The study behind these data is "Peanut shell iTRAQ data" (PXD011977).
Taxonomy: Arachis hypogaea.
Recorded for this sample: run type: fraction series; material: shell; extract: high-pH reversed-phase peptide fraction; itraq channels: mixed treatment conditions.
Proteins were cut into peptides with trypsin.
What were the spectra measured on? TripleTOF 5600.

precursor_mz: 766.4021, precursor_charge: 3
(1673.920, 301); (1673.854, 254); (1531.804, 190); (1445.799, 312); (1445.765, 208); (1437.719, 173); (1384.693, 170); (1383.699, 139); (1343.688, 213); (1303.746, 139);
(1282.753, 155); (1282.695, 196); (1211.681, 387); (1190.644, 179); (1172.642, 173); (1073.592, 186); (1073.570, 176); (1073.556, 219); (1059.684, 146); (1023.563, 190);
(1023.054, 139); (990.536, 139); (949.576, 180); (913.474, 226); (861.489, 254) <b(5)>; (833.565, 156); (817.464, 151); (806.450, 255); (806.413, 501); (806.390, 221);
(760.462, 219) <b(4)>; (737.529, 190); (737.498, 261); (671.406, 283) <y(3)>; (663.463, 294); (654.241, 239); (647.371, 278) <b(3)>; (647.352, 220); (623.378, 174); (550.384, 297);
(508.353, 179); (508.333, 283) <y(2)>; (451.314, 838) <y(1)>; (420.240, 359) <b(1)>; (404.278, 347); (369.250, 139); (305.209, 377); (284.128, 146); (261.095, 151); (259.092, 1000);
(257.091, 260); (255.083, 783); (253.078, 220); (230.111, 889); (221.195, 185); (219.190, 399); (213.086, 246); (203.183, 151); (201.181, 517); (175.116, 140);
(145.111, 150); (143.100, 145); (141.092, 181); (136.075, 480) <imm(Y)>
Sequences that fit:
- [iTRAQ8plex]-DLNLTPNYYDLYGK[iTRAQ8plex]: 90%
Mods: an iTRAQ 8-plex tag on the N-terminus and an iTRAQ 8-plex tag on K14 | Chemical formula: C92[13C]14H161N23[15N]2O31 | Cleavages seen: 7 of 13 | Protein match: Formate--tetrahydrofolate ligase (Ahy_A09g041768, A0A445BDW2) | Precursor neutral mass: 2296.184 Da